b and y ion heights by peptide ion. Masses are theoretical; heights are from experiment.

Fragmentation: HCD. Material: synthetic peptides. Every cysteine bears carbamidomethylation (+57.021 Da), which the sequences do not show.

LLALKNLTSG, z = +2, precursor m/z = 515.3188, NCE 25
163.07 270 y2
227.18 529 b2
264.12 50 y3
298.21 150 b3
402.23 50 y8 2+
411.30 50 b4
434.29 50 b8 2+
458.78 30 y9 2+
477.80 30 b9 2+
619.34 170 y6
732.43 140 y7
766.52 90 b7
803.46 999 y8
867.57 200 b8
916.55 80 y9

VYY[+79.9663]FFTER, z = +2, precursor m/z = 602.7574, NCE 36
175.12 310 y1
263.14 210 b2
304.16 110 y2
405.21 260 y3
506.17 170 b3
552.28 360 y4
699.35 829 y5
942.38 999 y6
1105.44 320 y7

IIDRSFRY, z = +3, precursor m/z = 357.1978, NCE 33
182.08 180 y1
338.18 60 y2
364.70 390 y5 2+
422.21 330 y6 2+
478.75 999 y7 2+
485.25 60 y3
572.28 170 y4

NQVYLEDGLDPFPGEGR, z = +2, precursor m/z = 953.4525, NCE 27
175.12 20 y1
232.14 120 y2
243.11 689 b2
342.18 619 b3
361.18 20 y3
418.20 40 y4
505.24 210 b4
515.26 619 y5
618.32 100 b5
662.33 30 y6
701.34 10 y13 2+
747.37 70 b6
759.38 999 y7
782.87 10 y14 2+
862.39 30 b7
874.41 240 y8
919.42 30 b8
987.49 50 y9
1032.50 40 b9
1044.51 220 y10
1147.53 60 b10
1159.54 240 y11
1288.58 270 y12
1391.65 30 b12
1401.66 240 y13
1564.73 320 y14
1663.80 110 y15

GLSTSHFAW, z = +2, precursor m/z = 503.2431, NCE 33
171.11 945 b2
205.10 999 y1
258.14 161 b3
276.13 236 y2
374.67 21 y6 2+
401.20 11 b8 2+
418.19 32 y7 2+
423.20 64 y3
446.22 11 b5
583.28 107 b6
647.29 290 y5
730.35 226 b7
748.34 215 y6
801.39 279 b8
835.37 999 y7

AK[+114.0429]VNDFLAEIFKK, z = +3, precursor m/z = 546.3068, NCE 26
147.11 90 y1
268.18 10 y4 2+
275.21 40 y2
314.18 170 b2
321.66 60 b5 2+
332.71 40 y5 2+
368.22 270 y6 2+
395.20 130 b6 2+
413.25 70 b3
422.28 140 y3
424.77 180 y7 2+
451.74 140 b7 2+
487.26 70 b8 2+
498.30 150 y8 2+
527.29 759 b4
535.36 220 y4
551.78 60 b9 2+
555.81 40 y9 2+
608.32 20 b10 2+
612.83 200 y10 2+
642.32 490 b5
662.37 979 y11 2+
664.40 370 y5
735.44 999 y6
783.44 50 y12 2+
789.39 709 b6
848.52 300 y7
902.47 150 b7
973.51 40 b8
995.59 20 y8
1102.55 40 b9
1110.62 10 y9
1215.64 20 b10

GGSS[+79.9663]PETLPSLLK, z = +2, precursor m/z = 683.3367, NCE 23
115.05 10 b2
147.11 160 y1
202.08 20 b3
260.20 160 y2
369.08 250 b4
373.28 30 y3
460.31 40 y4
499.30 120 y9 2+
557.37 999 y5
582.80 70 y10 2+
595.18 80 b6
626.32 90 y11 2+
670.45 330 y6
696.22 60 b7
771.50 210 y7
809.31 200 b8
900.54 70 y8
997.59 699 y9
1106.48 50 b11
1164.59 30 y10
1219.56 90 b12

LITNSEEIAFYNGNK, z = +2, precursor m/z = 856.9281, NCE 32
147.11 190 y1
227.18 509 b2
261.16 70 y2
318.18 190 y3
328.22 110 b3
432.22 390 y4
442.27 30 b4
529.30 30 b5
595.28 579 y5
742.35 659 y6
787.38 40 b7
813.39 999 y7
900.47 30 b8
926.47 440 y8
1055.52 440 y9
1184.56 250 y10
1271.59 350 y11
1385.63 180 y12
1486.68 220 y13

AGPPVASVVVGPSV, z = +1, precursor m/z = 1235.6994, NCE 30
226.12 130 b3
323.17 260 b4
422.24 999 b5
458.26 280 y5
493.28 939 b6
557.33 370 y6
580.31 400 b7
679.38 999 b8
778.45 949 b9
1107.64 669 y12

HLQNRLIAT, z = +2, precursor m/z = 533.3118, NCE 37
120.07 120 y1
191.10 70 y2
251.15 889 b2
325.18 549 b5 2+
379.21 40 b3
381.72 579 b6 2+
438.26 380 b7 2+
473.78 180 b8 2+
493.25 10 b4
573.37 40 y5
649.35 50 b5
687.41 170 y6
762.44 80 b6
815.47 999 y7
875.52 40 b7
928.56 809 y8
946.56 20 b8

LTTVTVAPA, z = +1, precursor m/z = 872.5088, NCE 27
187.11 853 y2
215.14 122 b2
258.14 463 y3
316.19 171 b3
415.26 414 b4
458.26 73 y5
516.30 585 b5
615.37 609 b6
686.41 999 b7

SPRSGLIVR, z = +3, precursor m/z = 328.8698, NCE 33
175.12 999 y1
243.13 20 b5 2+
274.19 989 y2
341.19 70 b3
387.27 779 y3
400.76 110 y7 2+
428.23 80 b4
449.29 430 y8 2+
485.25 539 b5
500.36 40 y4
557.38 40 y5
598.33 260 b6
644.41 150 y6

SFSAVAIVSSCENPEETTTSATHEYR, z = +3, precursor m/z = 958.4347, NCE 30
175.12 146 y1
235.11 239 b2
338.18 427 y2
393.18 416 b4
467.22 208 y3
492.25 219 b5
563.28 416 b6
604.28 198 y4
676.37 187 b7
705.33 229 y5
761.34 552 y13 2+
776.37 166 y6
863.40 281 y7
964.45 156 y8
1006.42 198 y17 2+
1049.93 708 y18 2+
1065.50 479 y9
1099.47 739 y19 2+
1156.01 250 y20 2+
1166.54 603 y10
1191.53 270 y21 2+
1295.59 208 y11
1521.68 999 y13